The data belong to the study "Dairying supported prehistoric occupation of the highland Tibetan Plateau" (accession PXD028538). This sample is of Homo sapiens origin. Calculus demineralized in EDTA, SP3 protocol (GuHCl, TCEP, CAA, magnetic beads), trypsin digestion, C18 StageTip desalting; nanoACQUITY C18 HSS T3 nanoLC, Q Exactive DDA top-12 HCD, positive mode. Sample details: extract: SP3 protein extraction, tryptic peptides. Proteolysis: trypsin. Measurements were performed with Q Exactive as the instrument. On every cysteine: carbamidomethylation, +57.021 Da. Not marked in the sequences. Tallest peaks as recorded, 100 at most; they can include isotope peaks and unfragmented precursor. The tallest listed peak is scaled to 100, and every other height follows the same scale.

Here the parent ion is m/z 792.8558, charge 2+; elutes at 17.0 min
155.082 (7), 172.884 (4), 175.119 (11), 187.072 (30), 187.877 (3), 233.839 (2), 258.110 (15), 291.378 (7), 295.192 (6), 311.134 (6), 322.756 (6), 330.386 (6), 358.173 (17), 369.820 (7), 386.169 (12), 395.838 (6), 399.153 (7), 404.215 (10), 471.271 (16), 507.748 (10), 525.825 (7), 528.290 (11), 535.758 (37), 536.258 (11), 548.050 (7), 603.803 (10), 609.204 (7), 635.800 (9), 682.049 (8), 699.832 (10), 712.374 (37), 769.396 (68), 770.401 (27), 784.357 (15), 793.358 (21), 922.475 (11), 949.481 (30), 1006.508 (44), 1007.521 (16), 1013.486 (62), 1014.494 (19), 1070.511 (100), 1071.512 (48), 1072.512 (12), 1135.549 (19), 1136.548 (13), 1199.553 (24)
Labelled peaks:
175.119 y1
471.271 y5
528.290 y6
712.374 y8
769.396 y9
1013.486 y11
1070.511 y12
535.758 y12^2
1199.553 y13
635.800 y14^2
699.832 y16^2
187.072 b2
258.110 b3
386.169 b5
1006.508 y12-CH4SO
1135.549 y13-CH4SO
603.803 y14-CH4SO^2
358.173 a5
155.082 int(GP)
536.258 y12^2+i
770.401 y9+i
1014.494 y11+i
1071.512 y12+i
1072.512 y12+2i
1136.548 y13-CH4SO+i
Likeliest peptide: GEAGAQ(+0.98)GPM(+15.99)GPSGPAGAR
Est. probability: 0.55
Runners-up: GEAGAQ(+0.98)GP(+15.99)MGPSGPAGAR 0.45
Positional isomers that this scan does not fully resolve.
Species: Homo sapiens
Measured neutral mass: 1583.697 Da